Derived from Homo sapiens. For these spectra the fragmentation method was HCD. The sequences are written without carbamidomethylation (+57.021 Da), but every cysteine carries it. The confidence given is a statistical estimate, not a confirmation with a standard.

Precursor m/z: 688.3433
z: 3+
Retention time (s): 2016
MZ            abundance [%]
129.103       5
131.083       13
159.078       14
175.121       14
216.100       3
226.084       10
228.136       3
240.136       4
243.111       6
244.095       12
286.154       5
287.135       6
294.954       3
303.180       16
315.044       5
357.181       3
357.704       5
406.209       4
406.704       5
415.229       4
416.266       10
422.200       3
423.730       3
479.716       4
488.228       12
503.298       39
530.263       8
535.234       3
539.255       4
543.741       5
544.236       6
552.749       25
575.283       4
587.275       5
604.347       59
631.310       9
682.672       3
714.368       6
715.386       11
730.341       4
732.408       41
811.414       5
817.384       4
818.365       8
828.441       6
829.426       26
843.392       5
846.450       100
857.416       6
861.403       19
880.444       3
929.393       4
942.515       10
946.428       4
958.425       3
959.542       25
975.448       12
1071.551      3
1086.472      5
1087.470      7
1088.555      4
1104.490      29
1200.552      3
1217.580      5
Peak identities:
175.121: y1 +R
303.180: y2 +Q
416.266: y3 +L
503.298: y4 +S
604.347: y5 +T
732.408: y6 +Q
846.450: y7 +N
423.730: y7++
959.542: y8 +L
159.078: b2 +SA
287.135: b3 +Q
415.229: b4 +K
530.263: b5 +D
631.310: b6 +T
861.403: b8 +TE
975.448: b9 +N
488.228: b9++
1104.490: b10 +E
552.749: b10++
1217.580: b11 +L
730.341: b13++ +NQ
286.154: y2-NH3
715.386: y6-NH3
357.704: y6-H2O++
828.441: y7-H2O
829.426: y7-NH3
942.515: y8-NH3
1071.551: y9-NH3
843.392: b8-H2O
422.200: b8-H2O++
958.425: b9-NH3
479.716: b9-NH3++
1086.472: b10-H2O
1087.470: b10-NH3
543.741: b10-H2O++
544.236: b10-NH3++
1200.552: b11-NH3
131.083: a2
682.672: p-NH3+++
216.100: EN-CO internal
226.084: EN-H2O internal
228.136: LN internal
243.111: NQ internal
244.095: EN internal
357.181: NEL internal
Leading candidate: SAQKDTTENELNQTSLQR (99%)
Modifications: none | Source protein: Baculoviral IAP repeat-containing protein 8 (BIRC8, Q96P09) | Location: 155-172 | Measured neutral mass: 2062.008 Da | Order taken from the database: S1-A2, T7-E8